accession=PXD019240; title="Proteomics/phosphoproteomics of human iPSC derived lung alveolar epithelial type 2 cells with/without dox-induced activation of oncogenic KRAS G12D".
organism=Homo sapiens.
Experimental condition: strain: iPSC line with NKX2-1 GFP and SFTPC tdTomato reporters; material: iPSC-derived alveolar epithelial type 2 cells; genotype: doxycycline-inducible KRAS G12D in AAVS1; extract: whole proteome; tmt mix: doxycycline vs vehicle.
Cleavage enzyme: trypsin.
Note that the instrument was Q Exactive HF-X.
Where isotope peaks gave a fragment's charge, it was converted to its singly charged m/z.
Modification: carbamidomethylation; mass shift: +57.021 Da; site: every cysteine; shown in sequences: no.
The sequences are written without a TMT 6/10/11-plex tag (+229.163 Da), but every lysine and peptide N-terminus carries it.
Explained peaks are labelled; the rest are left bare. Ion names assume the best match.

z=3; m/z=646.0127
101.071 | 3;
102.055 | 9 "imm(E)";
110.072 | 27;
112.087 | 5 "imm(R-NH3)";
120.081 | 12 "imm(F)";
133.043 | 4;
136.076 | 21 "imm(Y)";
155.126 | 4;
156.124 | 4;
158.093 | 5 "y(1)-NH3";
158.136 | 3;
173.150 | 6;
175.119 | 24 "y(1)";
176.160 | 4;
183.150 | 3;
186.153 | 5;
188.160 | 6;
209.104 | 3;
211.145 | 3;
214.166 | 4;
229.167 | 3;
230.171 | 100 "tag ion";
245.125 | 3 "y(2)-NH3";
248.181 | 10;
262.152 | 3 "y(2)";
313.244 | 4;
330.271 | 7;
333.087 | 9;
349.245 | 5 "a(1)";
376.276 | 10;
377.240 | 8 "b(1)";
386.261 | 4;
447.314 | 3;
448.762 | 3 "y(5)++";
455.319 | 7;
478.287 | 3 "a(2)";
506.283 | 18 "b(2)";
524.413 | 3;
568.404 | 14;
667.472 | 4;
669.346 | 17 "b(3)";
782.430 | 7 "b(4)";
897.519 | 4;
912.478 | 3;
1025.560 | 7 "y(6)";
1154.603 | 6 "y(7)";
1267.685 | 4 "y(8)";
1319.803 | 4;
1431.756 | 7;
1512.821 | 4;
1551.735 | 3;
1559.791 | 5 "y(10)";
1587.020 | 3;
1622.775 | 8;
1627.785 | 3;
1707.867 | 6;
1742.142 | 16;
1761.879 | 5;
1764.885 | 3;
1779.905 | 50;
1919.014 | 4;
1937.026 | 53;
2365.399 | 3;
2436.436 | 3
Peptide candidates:
1. FEYIEENKYSR [99%]
PTMs: only the fixed ones
Calculated mass: 1935.0144 Da
Precursor mass error: +1.0 ppm
Share of listed intensity explained: 44%
Backbone bonds with an ion: 8 of 10
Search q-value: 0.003
Source protein: Heterogeneous nuclear ribonucleoprotein U (HNRNPU, Q00839)
Location: 258-268
Measured neutral mass: 1935.016 Da
Peptide ends: one end was not made by the enzyme
Stretches of unproven order: N7-Y9